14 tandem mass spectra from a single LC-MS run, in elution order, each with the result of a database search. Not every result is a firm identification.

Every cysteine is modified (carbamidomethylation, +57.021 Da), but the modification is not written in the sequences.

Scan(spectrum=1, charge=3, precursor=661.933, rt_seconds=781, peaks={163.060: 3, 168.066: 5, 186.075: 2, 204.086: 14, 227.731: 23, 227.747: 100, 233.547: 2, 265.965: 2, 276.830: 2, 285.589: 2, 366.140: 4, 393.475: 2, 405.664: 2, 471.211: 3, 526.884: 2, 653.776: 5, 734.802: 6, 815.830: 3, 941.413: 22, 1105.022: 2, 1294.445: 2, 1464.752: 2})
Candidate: MTSFSTSAQCSTSDSACR
How sure: 0.60
Fragment ions: 941.413 (b9)

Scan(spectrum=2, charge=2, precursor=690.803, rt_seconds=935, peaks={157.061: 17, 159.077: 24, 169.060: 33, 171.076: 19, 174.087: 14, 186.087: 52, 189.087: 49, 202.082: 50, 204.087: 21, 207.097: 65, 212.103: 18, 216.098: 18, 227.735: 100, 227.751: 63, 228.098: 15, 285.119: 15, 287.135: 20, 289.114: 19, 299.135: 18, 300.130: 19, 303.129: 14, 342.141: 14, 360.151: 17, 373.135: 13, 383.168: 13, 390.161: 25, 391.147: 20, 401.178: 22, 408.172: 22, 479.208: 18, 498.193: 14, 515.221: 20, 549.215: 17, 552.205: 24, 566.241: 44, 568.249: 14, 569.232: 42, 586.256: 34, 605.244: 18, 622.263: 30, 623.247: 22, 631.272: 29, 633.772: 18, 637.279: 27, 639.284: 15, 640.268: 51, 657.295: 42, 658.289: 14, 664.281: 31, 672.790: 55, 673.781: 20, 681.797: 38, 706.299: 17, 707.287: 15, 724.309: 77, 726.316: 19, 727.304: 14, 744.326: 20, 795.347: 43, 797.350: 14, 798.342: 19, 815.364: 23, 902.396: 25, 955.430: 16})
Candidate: GQTNNAASASASNST
How sure: 0.99
Modified residues: none
Fragment ions: 724.309 (y8), 207.097 (y2), 186.087 (b2), 640.268 (b7-NH3), 202.082 (internal SN), 189.087 (y2-H2O), 566.241 (y6), 795.347 (y9), 569.232 (b6-NH3), 657.295 (b7), 681.797 (p-H2O++), 586.256 (b6), 169.060 (b2-NH3), 637.279 (y7), 902.396 (b10), 390.161 (y4-H2O), 159.077 (internal AS), 815.364 (b9), 408.172 (y4), 401.178 (b4), 287.135 (b3), 744.326 (b8), 515.221 (b5), 391.147 (y4-NH3), 289.114 (internal SNS), 798.342 (b9-NH3), 300.130 (internal NNA), 726.316 (b8-H2O), 479.208 (y5), 216.098 (internal TN), 706.299 (y8-H2O), 549.215 (y6-NH3), 360.151 (internal SASN), 955.430 (b11-H2O), 707.287 (y8-NH3), 639.284 (b7-H2O), 303.129 (y3-H2O), 498.193 (b5-NH3), 727.304 (b8-NH3), 797.350 (b9-H2O), 568.249 (b6-H2O), 174.087 (internal SN-CO), 383.168 (b4-H2O)

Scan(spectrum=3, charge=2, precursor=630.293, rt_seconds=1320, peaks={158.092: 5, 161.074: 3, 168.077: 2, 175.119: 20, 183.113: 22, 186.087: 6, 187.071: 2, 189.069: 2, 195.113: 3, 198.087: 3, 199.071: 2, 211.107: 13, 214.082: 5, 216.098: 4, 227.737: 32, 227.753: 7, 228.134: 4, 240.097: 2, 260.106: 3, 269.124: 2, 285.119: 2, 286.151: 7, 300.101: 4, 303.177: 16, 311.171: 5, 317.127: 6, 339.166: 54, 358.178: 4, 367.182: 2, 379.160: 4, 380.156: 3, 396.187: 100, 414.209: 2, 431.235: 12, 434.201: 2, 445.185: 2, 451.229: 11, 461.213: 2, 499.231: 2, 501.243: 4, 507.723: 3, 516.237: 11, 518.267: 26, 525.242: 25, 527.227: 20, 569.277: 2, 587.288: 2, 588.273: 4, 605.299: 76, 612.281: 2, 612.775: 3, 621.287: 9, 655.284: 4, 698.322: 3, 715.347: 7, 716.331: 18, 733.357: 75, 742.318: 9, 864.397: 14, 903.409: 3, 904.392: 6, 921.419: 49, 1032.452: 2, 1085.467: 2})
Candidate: (-17.03)-QVQGMQSSQQR
How sure: 0.99
Modified residues: cyclisation to pyroglutamate on the N-terminus
Fragment ions: 396.187 (b4), 605.299 (y5), 733.357 (y6), 339.166 (b3), 921.419 (y8), 518.267 (y4), 525.242 (y9++), 183.113 (a2), 175.119 (y1), 527.227 (b5), 716.331 (y6-NH3), 303.177 (y2), 864.397 (y7), 211.107 (b2), 431.235 (y3), 516.237 (y9-H2O++), 742.318 (b7), 621.287 (p-H2O++), 715.347 (y6-H2O), 286.151 (y2-NH3), 904.392 (y8-NH3), 317.127 (internal QGM), 186.087 (internal QG), 158.092 (y1-NH3), 311.171 (a3), 379.160 (b4-NH3), 228.134 (internal VQ), 655.284 (b6), 216.098 (internal QS), 358.178 (y6-H2O++), 588.273 (y5-NH3), 501.243 (y4-NH3), 161.074 (internal GM-CO), 903.409 (y8-H2O), 260.106 (internal MQ), 198.087 (internal QS-H2O), 367.182 (y6++), 414.209 (y3-NH3), 461.213 (y8++), 445.185 (internal QGMQ), 189.069 (internal GM), 1032.452 (y9-NH3), 587.288 (y5-H2O), 499.231 (a5), 1085.467 (b10)

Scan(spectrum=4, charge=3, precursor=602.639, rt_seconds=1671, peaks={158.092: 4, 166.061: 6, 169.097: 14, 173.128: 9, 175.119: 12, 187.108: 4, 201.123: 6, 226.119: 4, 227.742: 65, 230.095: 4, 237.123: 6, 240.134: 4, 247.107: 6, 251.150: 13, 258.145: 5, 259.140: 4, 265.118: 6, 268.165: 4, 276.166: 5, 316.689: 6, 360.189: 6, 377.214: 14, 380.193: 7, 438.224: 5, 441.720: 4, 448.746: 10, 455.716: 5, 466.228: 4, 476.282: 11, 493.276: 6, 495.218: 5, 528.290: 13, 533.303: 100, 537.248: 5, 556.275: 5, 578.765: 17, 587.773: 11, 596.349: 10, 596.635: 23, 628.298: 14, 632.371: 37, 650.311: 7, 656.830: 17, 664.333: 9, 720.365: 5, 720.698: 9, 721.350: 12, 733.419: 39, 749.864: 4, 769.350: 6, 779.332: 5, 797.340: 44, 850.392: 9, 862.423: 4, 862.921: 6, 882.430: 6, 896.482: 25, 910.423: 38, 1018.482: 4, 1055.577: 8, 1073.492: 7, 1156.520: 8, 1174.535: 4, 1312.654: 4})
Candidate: IHEDSTGGIYTVGVTTR
How sure: 0.99
Modified residues: none
Fragment ions: 533.303 (y5), 797.340 (b8), 733.419 (y7), 910.423 (b9), 632.371 (y6), 896.482 (y8), 596.635 (p-H2O+++), 578.765 (b11-H2O++), 377.214 (y3), 628.298 (b12-H2O++), 251.150 (b2), 175.119 (y1), 587.773 (b11++), 476.282 (y4), 448.746 (y8++), 173.128 (internal TV-CO), 1156.520 (b11-H2O), 1073.492 (b10), 380.193 (b3), 237.123 (internal YT-CO), 247.107 (internal YT-H2O), 265.118 (internal YT), 201.123 (internal TV), 316.689 (y6++), 769.350 (a8), 882.430 (a9), 360.189 (y3-NH3), 495.218 (b4), 276.166 (y2), 455.716 (b9++), 537.248 (b10++), 779.332 (b8-H2O), 258.145 (internal TVG), 158.092 (y1-NH3), 1174.535 (b11), 240.134 (internal TVG-H2O), 259.140 (y2-NH3)

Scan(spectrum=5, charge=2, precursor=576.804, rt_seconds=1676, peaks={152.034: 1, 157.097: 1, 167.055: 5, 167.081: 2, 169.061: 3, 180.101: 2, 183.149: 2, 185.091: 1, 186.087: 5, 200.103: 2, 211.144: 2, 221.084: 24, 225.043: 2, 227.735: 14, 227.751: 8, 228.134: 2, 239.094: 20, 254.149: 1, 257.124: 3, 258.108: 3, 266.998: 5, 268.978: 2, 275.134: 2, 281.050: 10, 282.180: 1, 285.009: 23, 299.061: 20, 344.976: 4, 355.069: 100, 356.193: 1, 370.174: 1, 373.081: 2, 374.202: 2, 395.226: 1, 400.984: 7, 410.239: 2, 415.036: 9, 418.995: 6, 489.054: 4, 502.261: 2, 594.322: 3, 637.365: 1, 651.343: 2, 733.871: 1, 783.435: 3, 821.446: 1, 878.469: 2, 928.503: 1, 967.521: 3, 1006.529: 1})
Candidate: GQPSPLAQVQQ
How sure: 0.90
Modified residues: none
Fragment ions: 186.087 (b2), 257.124 (y2-H2O), 967.521 (y9), 258.108 (y2-NH3), 783.435 (y7), 169.061 (b2-NH3), 275.134 (y2), 651.343 (b7), 374.202 (y3), 502.261 (y4), 878.469 (b9), 370.174 (b4), 356.193 (y3-H2O), 1006.529 (b10)

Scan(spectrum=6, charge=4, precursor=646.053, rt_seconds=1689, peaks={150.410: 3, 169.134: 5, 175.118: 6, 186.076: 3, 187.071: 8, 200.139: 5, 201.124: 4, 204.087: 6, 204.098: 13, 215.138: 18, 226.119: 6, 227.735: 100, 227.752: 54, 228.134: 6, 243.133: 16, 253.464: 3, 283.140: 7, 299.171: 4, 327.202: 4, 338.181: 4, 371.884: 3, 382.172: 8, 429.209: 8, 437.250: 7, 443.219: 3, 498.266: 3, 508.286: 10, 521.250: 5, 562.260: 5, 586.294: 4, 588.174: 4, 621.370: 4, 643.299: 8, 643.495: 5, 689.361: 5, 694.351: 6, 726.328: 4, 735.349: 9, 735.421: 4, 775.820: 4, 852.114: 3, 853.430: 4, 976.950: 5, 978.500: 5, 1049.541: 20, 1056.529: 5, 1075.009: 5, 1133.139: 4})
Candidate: QQAAYYAQTSPQGMPQHPPAPQGQ
How sure: 0.90
Modified residues: none
Fragment ions: 204.098 (y2), 735.349 (y14++), 382.172 (b4-NH3), 429.209 (y4), 187.071 (y2-NH3), 694.351 (y7), 562.260 (b5), 1056.529 (y10)

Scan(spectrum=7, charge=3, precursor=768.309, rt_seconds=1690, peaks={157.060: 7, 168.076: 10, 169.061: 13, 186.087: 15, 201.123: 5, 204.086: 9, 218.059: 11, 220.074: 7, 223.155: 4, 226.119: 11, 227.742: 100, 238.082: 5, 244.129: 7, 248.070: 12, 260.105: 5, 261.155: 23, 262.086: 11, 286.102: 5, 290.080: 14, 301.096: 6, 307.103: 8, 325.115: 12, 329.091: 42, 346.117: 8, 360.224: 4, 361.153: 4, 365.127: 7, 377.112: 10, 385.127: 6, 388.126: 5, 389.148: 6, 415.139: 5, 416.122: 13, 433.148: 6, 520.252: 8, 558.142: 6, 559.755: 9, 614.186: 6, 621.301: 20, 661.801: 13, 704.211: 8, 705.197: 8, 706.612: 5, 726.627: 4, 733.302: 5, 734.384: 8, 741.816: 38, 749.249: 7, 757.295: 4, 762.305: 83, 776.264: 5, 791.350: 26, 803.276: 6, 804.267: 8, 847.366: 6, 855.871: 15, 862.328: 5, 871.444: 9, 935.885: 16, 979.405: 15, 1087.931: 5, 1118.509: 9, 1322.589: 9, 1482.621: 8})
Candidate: QGCSCEVCGFSCHITCVNK
How sure: 0.99
Modified residues: only the fixed ones
Fragment ions: 762.305 (p-H2O+++), 329.091 (b3-NH3), 741.816 (y12++), 791.350 (y13++), 261.155 (y2), 621.301 (y5), 935.885 (y15++), 186.087 (b2), 979.405 (y16++), 855.871 (y14++), 290.080 (internal CE), 169.061 (b2-NH3), 661.801 (y11++), 416.122 (b4-NH3), 248.070 (internal CS), 218.059 (internal GC), 262.086 (internal TC), 377.112 (internal SCE), 168.076 (b2-H2O), 559.755 (y9++), 1118.509 (y9), 871.444 (y7), 1322.589 (y11), 734.384 (y6), 704.211 (b6-H2O), 804.267 (b7-NH3), 520.252 (y4), 1482.621 (y12), 705.197 (b6-NH3), 346.117 (b3), 244.129 (y2-NH3), 220.074 (internal CS-CO), 365.127 (internal CGF), 433.148 (b4), 389.148 (internal CEV), 803.276 (b7-H2O), 385.127 (internal SCH), 847.366 (y14-NH3++), 1087.931 (y18++), 706.612 (y17+++), 776.264 (b13-H2O++), 260.105 (internal VC), 733.302 (y12-NH3++), 415.139 (b4-H2O), 360.224 (y3), 361.153 (internal TCV)

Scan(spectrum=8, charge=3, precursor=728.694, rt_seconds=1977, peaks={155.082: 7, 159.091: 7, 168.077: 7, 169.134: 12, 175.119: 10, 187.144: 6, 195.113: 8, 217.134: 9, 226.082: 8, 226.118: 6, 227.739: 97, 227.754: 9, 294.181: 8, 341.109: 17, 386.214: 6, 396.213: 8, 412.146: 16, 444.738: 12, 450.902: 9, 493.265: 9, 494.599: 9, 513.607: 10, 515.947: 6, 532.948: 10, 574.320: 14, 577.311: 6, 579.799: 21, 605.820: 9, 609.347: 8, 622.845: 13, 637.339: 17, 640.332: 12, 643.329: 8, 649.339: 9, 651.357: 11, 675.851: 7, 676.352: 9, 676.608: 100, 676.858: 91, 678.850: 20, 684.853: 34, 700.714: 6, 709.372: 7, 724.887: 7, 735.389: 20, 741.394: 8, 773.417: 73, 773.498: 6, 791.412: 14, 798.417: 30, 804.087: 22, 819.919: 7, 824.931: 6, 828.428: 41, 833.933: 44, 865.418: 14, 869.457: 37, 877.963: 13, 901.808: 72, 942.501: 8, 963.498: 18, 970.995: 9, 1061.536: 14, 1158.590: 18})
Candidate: ENDAVWLATQNHSTLVTER
How sure: 0.90
Modified residues: none
Fragment ions: 828.428 (y14++), 869.457 (y15-NH3++), 735.389 (y13++), 678.850 (y12++), 341.109 (b3-H2O), 412.146 (b4-H2O), 877.963 (y15++), 175.119 (y1), 970.995 (y17++), 226.082 (b2-H2O), 942.501 (y8), 643.329 (y11++), 159.091 (immonium W), 819.919 (y14-NH3++)

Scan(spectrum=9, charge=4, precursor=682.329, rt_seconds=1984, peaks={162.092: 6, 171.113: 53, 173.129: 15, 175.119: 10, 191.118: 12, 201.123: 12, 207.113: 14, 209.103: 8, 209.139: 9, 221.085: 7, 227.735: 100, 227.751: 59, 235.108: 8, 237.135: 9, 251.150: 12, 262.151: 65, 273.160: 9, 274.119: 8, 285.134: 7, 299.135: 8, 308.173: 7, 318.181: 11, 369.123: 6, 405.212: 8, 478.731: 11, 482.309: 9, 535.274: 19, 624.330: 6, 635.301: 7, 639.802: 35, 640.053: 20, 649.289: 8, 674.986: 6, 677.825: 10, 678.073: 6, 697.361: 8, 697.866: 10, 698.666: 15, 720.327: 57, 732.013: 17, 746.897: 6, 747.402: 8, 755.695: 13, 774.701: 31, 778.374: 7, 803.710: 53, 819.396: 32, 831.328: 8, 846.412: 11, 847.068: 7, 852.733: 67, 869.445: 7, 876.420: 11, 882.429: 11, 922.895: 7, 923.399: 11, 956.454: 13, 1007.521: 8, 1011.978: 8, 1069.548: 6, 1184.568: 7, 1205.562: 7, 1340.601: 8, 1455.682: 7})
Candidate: VAFSGATACVAHVDGVDLHVANTGDSR
How sure: 0.99
Modified residues: only the fixed ones
Fragment ions: 852.733 (y25+++), 262.151 (y2), 720.327 (y7), 171.113 (b2), 803.710 (y24+++), 639.802 (y25++++), 819.396 (y8), 774.701 (y23+++), 640.053 (y25++++ 13C), 535.274 (y10++), 732.013 (y21+++), 207.113 (internal FS-CO), 956.454 (y9), 755.695 (y22+++), 251.150 (internal LH), 876.420 (y26+++), 318.181 (b3), 478.731 (y9++), 846.412 (y16++), 677.825 (p-H2O++++), 175.119 (y1), 209.139 (internal HV-CO), 237.135 (internal HV), 649.289 (y6), 235.108 (internal FS), 209.103 (internal AH), 405.212 (b4), 1455.682 (y14), 308.173 (internal VAH), 1184.568 (y11), 678.073 (p-NH3++++), 1069.548 (y10)

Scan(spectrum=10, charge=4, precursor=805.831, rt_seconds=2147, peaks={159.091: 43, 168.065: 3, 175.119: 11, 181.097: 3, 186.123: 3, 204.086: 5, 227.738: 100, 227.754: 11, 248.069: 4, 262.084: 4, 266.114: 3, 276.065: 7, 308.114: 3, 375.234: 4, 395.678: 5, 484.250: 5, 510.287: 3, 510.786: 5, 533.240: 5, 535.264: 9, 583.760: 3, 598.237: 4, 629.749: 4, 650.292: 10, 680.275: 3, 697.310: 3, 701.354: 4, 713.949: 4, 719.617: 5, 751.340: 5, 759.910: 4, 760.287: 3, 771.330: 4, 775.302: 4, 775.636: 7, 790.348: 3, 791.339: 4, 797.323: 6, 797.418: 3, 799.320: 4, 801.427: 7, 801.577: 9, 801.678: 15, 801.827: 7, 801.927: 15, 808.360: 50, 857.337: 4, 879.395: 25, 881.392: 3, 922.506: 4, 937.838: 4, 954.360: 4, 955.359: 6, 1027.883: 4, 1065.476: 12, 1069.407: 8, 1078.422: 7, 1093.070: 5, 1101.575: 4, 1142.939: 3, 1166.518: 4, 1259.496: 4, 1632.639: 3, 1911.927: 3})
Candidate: VCSGHGVCSNEATCICDFTWAGTDCSIR
How sure: 0.99
Modified residues: only the fixed ones
Fragment ions: 808.360 (y7), 159.091 (immonium W), 879.395 (y8), 1065.476 (y9), 175.119 (y1), 650.292 (y5), 801.577 (p-NH3++++), 535.264 (y4), 1069.407 (b19-H2O++), 276.065 (internal CD), 1078.422 (b19++), 801.827 (p-NH3++++ 13C), 533.240 (y9++), 751.340 (y6), 395.678 (y7-H2O++), 954.360 (b17++), 791.339 (y7-NH3), 375.234 (y3), 598.237 (b6), 1027.883 (b18++), 248.069 (internal CS), 857.337 (b8), 629.749 (b12++), 1166.518 (y10), 262.084 (internal TC), 1632.639 (b15), 760.287 (b14++), 790.348 (y7-H2O), 583.760 (y10++), 697.310 (b7), 680.275 (b13++)

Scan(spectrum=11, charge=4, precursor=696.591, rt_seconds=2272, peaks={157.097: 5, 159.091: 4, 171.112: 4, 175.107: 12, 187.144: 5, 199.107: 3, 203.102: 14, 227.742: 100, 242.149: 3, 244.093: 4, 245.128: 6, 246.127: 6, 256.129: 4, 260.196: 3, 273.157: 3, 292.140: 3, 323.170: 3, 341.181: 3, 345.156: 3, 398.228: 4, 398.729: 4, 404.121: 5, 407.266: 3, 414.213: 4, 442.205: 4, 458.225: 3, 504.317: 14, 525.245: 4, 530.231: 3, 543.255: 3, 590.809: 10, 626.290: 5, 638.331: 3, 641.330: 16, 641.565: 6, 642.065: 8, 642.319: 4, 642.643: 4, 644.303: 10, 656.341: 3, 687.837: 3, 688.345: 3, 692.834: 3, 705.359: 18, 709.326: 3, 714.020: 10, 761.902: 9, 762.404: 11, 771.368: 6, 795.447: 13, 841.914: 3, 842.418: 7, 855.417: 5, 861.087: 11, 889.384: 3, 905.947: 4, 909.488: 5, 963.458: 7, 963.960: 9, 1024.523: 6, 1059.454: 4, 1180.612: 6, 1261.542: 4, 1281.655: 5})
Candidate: TTPTGWTLDQCIQTGVDNPGHPFIK
How sure: 0.99
Modified residues: only the fixed ones
Fragment ions: 705.359 (y13++), 641.330 (y12++), 504.317 (y4), 203.102 (b2), 795.447 (y7), 175.107 (a2), 762.404 (y14++ 13C), 861.087 (y23+++), 714.020 (y19+++), 644.303 (b6), 590.809 (y11++), 963.960 (y17++ 13C), 761.902 (y14++), 963.458 (y17++), 842.418 (y15++ 13C), 1024.523 (y9), 245.128 (internal PF), 1180.612 (y11), 404.121 (internal DQC), 157.097 (internal GV), 1281.655 (y12), 909.488 (y8), 626.290 (b6-H2O), 244.093 (internal DQ), 398.729 (y7++ 13C), 398.228 (y7++), 905.947 (y16++), 171.112 (internal TP-CO), 1261.542 (b11), 642.643 (y17+++), 159.091 (immonium W), 256.129 (internal PTG), 442.205 (internal PTGW), 656.341 (internal PTGWTL), 841.914 (y15++), 458.225 (b5), 345.156 (internal TGW), 407.266 (y3), 199.107 (internal TP), 543.255 (internal PTGWT), 260.196 (y2), 242.149 (internal IQ), 292.140 (internal PGH)

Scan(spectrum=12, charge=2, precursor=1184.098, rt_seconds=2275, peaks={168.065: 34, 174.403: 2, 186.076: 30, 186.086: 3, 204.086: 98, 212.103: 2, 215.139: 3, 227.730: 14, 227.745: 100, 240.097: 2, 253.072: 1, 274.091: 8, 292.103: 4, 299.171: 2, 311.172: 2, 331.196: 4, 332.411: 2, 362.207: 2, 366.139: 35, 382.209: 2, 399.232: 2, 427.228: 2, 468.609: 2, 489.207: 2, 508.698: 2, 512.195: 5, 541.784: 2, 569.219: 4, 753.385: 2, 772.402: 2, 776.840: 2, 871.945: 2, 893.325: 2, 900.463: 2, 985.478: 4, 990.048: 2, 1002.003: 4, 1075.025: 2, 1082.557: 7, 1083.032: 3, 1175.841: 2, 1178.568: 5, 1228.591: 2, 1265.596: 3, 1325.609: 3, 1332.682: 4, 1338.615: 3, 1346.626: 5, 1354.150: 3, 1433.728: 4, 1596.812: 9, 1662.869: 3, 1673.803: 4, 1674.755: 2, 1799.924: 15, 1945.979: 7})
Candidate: IGQGASGTVYTAMDVATGQEVAIK
How sure: 0.60
Fragment ions: 1332.682 (y13), 1433.728 (y14), 399.232 (a5), 299.171 (b3), 427.228 (b5), 753.385 (b9-H2O)

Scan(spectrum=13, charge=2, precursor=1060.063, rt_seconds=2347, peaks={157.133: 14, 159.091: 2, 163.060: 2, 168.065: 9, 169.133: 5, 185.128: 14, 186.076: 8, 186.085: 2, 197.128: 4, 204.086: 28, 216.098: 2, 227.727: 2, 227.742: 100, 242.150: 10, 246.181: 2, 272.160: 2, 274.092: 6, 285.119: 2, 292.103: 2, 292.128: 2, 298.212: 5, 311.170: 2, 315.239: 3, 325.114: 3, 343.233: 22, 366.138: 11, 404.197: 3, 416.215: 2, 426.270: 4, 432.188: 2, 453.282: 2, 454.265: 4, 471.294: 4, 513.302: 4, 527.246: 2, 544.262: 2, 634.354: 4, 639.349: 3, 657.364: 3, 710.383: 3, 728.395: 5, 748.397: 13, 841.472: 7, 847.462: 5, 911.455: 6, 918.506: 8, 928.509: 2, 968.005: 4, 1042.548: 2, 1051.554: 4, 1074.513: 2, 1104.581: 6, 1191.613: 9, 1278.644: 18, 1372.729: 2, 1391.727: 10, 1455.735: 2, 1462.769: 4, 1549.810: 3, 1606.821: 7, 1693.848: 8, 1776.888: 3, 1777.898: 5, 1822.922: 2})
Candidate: AIIQSGSALSSWAVNYQPVK
How sure: 0.99
Modified residues: none
Fragment ions: 343.233 (y3), 1278.644 (y11), 157.133 (a2), 185.128 (b2), 748.397 (y6), 242.150 (internal IQ), 1391.727 (y12), 1191.613 (y10), 918.506 (y8), 1693.848 (y16), 841.472 (b9), 1606.821 (y15), 1104.581 (y9), 911.455 (y17++), 847.462 (y7), 169.133 (internal PV-CO), 1777.898 (b17 13C), 728.395 (b8), 298.212 (b3), 454.265 (y4-NH3), 1462.769 (y13), 634.354 (y5), 471.294 (y4), 426.270 (b4), 1051.554 (p-NH3++), 968.005 (y18++), 513.302 (b5), 197.128 (internal PV), 1776.888 (b17), 710.383 (b8-H2O), 1549.810 (y14), 639.349 (b7-H2O), 453.282 (y4-H2O), 272.160 (internal SAL), 216.098 (internal QS), 292.128 (internal YQ), 159.091 (immonium W), 246.181 (y2), 432.188 (internal SSWA), 928.509 (b10)

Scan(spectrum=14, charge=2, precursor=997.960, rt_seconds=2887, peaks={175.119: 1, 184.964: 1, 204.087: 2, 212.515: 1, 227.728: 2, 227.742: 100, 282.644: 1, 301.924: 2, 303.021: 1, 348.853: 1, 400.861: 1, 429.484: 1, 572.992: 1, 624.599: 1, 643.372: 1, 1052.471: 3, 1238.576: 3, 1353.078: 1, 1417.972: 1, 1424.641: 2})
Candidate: ENVDIWSVGCIMGEMVR
How sure: 0.90
Modified residues: only the fixed ones
Fragment ions: 1052.471 (y9), 1238.576 (y11), 1424.641 (y12), 175.119 (y1)

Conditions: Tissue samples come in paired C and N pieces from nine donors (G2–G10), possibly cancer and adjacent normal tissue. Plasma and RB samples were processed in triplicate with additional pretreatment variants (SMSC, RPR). Protease: trypsin. Note that fragmentation was by HCD.